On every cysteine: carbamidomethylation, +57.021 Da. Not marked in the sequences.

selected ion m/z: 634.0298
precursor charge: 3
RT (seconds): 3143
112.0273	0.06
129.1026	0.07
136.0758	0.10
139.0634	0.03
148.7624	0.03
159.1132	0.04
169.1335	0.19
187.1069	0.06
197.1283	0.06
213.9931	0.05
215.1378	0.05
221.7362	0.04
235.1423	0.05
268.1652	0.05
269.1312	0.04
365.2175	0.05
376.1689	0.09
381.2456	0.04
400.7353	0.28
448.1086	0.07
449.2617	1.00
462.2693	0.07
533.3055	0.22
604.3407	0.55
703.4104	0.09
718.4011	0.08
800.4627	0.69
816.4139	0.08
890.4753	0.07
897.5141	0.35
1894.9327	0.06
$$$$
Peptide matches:
  VSVTKPFMLPPVAASSLR | 90%
Mods: none; Elemental formula: C87H146N22O23S; Theoretical neutral mass: 1899.0652 Da; Precursor mass error: +1.3 ppm; Matched intensity: 82%; Precursor neutral mass: 1899.068 Da
Fragment matches:
- 159.11: a2
- 169.13: int PV-28
- 187.11: b2
- 197.13: int PV
- 268.17: b3-18
- 365.22: int PPVA
- 376.17: int PFM
- 400.74: y8^2
- 449.26: y9^2
- 462.27: y4
- 533.31: y5
- 604.34: y6
- 703.41: y7
- 800.46: y8
- 890.48: b8
- 897.51: y9

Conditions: The biological source of the sample is Homo sapiens. Peptides were generated by digestion with trypsin. For these spectra the fragmentation method was HCD.